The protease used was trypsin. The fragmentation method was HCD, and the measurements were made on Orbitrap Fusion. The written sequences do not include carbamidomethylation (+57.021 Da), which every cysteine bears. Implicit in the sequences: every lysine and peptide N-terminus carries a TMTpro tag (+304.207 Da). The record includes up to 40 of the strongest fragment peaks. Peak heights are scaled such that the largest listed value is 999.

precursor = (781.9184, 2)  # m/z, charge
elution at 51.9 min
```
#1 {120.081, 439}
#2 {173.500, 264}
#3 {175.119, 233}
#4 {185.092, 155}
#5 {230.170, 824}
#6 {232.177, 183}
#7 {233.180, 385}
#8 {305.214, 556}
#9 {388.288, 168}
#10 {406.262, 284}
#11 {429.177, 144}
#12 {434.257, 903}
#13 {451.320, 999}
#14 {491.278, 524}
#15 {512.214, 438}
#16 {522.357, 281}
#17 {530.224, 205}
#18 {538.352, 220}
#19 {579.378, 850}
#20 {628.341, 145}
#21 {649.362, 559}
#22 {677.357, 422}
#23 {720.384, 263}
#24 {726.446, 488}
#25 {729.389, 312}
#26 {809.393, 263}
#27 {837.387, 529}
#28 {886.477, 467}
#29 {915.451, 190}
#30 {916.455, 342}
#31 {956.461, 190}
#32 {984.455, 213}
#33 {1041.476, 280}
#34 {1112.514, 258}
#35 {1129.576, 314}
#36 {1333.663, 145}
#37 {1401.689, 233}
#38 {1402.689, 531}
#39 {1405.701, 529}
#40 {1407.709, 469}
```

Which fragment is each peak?
mz,ion
451.320,y1 +K
522.357,y2 +A
579.378,y3 +G
726.446,y4 +F
886.477,y5 +C
1129.576,y7 +GW
434.257,b1 +E
491.278,b2 +G
677.357,b3 +W
837.387,b4 +C
984.455,b5 +F
1041.476,b6 +G
1112.514,b7 +A
406.262,a1
649.362,a3
809.393,a4
956.461,a5
120.081,immonium F
305.214,intact tag

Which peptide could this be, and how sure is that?
EGWCFGAK
Certainty: 99%

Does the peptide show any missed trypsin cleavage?
Zero missed sites.